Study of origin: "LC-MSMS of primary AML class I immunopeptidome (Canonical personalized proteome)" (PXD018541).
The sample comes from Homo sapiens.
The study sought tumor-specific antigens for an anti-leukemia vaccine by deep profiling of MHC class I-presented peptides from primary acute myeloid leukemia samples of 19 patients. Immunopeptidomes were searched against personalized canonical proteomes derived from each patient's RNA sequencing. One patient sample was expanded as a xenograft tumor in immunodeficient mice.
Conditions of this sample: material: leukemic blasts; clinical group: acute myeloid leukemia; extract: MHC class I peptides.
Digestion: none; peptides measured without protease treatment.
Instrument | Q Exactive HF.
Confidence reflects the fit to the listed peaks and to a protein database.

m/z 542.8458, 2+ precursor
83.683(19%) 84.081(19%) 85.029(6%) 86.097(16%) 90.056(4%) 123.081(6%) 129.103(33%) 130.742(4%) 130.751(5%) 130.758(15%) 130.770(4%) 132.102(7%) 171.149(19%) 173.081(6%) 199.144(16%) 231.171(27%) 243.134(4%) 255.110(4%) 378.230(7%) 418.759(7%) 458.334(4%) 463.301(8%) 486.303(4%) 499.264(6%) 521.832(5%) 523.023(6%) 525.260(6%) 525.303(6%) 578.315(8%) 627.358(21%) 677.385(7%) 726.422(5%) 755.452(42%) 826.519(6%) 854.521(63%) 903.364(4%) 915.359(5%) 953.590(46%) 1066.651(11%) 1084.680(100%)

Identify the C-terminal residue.
Leucine or isoleucine (L/I)

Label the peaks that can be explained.
132.102,y1
231.171,y2
458.334,y4
499.264,b4
627.358,b5
755.452,b6
378.230,b6++
854.521,b7
953.590,b8
255.110,b2-NH3
418.759,b7-H2O++
1084.680,prec
171.149,internal VV-CO
199.144,internal VV
84.081,imm(K-NH3)
86.097,imm(L/I)

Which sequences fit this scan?
DRLNKKVVL, 99%

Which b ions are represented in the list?
b4, b5, b6, b7 and b8.